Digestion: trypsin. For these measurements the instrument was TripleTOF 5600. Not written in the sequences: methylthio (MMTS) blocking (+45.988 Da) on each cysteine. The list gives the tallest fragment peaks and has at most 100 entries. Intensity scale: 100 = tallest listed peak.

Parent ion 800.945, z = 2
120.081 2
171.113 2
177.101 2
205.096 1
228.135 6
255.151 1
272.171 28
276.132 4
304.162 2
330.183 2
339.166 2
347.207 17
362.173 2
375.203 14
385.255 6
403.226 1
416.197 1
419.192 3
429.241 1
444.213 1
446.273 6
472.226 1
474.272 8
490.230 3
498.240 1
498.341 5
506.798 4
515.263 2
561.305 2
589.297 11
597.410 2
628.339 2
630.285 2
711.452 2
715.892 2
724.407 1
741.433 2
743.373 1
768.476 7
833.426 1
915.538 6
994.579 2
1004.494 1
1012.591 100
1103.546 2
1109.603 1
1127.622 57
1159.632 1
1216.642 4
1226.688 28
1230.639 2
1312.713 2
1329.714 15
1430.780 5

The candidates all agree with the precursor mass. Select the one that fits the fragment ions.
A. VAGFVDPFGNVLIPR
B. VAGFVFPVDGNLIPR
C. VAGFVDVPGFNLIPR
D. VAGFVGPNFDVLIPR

Best fit: A
Matched b and y ion counts: 23 for A, 14 for B, 17 for C and 17 for D.

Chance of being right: 99%
Assignments: y9 (1012.591); y10 (1127.622); y2 (272.171); y11 (1226.688); a4 (347.207); b13 (1329.714); b4 (375.203); b6 (589.297); b5 (474.272); y7 (768.476); y3 (385.255); a5 (446.273); b3 (228.135); y8 (915.538); y4 (498.341); y13 (1430.780); int. AGF (276.132); b12 (1216.642); y9²⁺ (506.798); int. GFVD (419.192); b2 (171.113); b11 (1103.546); imm(F) (120.081); int. GF-CO (177.101); int. PFGNV (515.263); y13²⁺ (715.892); int. GFV (304.162); y5 (597.410); y6 (711.452); b13-NH3 (1312.713); int. FVD (362.173); a6 (561.305); int. PFGNVL (628.339); int. GF (205.096); b10 (1004.494); b8 (833.426); int. PFGN (416.197); y10-H2O (1109.603); y2-NH3 (255.151)